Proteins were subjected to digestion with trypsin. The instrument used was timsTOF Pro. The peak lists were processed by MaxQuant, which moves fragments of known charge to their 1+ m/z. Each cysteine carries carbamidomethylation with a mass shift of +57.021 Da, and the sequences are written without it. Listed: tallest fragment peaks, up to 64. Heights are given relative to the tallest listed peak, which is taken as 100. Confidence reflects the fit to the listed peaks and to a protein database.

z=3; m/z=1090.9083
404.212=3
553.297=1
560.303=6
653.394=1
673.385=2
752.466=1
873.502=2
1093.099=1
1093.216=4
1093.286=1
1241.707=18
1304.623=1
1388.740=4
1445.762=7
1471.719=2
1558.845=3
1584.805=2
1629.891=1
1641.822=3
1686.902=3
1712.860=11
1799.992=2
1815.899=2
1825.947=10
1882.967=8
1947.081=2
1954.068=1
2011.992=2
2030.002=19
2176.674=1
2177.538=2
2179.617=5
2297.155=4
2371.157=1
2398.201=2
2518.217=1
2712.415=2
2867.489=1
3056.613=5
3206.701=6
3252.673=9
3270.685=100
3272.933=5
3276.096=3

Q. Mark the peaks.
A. [(404.212, "y3+"), (560.303, "y5+"), (673.385, "y6+"), (873.502, "y8+"), (1241.707, "y12+"), (1388.740, "y13+"), (1445.762, "y14+"), (1558.845, "y15+"), (1629.891, "y16+"), (1686.902, "y17+"), (1799.992, "y18+"), (3056.613, "y29+"), (553.297, "b5+"), (1471.719, "b13+"), (1584.805, "b14+"), (1641.822, "b15+"), (1712.860, "b16+"), (1825.947, "b17+"), (1882.967, "b18+"), (2030.002, "b19+"), (2297.155, "b22+"), (2398.201, "b23+"), (2867.489, "b28+"), (2011.992, "b19-H2O+"), (3270.685, "p+")]

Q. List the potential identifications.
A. VDPQLVDGHLSYFLGAIGM[Oxidation]PGLTSLIGVQEK, 99%

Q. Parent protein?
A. Prostaglandin reductase 2 (Ptgr2, Q8VDQ1), residues 117 to 147.

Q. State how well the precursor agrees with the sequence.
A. The theoretical m/z is 1090.9075, which gives an error of +0.8 ppm.

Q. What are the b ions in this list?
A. b5, b13, b14, b15, b16, b17, b18, b19, b22, b23 and b28.